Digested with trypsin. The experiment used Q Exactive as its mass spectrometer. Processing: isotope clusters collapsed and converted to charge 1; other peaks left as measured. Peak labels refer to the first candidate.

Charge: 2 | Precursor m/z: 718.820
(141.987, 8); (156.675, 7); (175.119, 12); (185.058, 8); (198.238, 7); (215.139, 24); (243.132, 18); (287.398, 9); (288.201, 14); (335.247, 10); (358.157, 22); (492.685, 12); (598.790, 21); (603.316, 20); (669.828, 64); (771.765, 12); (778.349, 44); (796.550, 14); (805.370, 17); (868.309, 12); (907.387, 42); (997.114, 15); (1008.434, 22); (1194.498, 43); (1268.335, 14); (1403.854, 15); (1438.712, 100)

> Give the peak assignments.
175.119  y1 +R
778.349  y7
907.387  y8 +E
1008.434  y9 +T
1194.498  y11 +DA
243.132  b2 +LE
358.157  b3 +D
215.139  a2

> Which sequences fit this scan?
LEDATETADAMNR
How sure: confident, 99%

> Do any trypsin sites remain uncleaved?
No missed sites.

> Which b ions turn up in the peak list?
b2 and b3.